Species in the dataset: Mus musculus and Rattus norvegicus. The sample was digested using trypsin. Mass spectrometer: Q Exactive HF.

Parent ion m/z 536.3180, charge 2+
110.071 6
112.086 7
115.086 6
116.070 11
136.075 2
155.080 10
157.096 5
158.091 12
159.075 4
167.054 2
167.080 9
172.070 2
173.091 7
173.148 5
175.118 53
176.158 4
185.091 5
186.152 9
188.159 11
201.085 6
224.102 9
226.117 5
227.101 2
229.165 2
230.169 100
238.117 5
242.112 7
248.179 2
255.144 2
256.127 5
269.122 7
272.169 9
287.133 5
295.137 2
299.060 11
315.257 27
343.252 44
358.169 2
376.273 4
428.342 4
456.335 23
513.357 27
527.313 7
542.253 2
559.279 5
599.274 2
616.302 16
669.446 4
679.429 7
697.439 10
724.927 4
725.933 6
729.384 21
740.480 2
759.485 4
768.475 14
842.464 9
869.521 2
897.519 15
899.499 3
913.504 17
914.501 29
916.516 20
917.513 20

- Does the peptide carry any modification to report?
  Yes, this peptide carries a TMT 6/10/11-plex tag on the N-terminus.

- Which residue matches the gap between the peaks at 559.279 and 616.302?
  Peak-to-peak difference 57.023; matches glycine (G), residue mass 57.021.

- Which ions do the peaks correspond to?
  175.118 (y1 +R), 559.279 (y5), 616.302 (y6 +G), 729.384 (y7 +L), 343.252 (b1 +[TMT6plex]-L), 456.335 (b2 +L), 513.357 (b3 +G), 697.439 (b5 +PS), 768.475 (b6 +A), 897.519 (b7 +E), 158.091 (y1-NH3), 287.133 (y2-NH3), 358.169 (y3-NH3), 542.253 (y5-NH3), 599.274 (y6-NH3), 679.429 (b5-H2O), 315.257 (a1), 428.342 (a2), 669.446 (a5), 740.480 (a6), 869.521 (a7), 527.313 (prec-H2O^2), 155.080 (GP internal), 157.096 (PS-CO internal), 159.075 (SA internal), 167.080 (PS-H2O internal), 173.091 (AE-CO internal), 185.091 (PS internal), 201.085 (AE internal), 224.102 (GPS-H2O internal), 238.117 (PSA-H2O internal), 242.112 (GPS internal), 256.127 (PSA internal), 112.086 (immonium R-NH3), 230.169 (tag ion)

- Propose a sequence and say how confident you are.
  [TMT6plex]-LLGPSAER (very strong)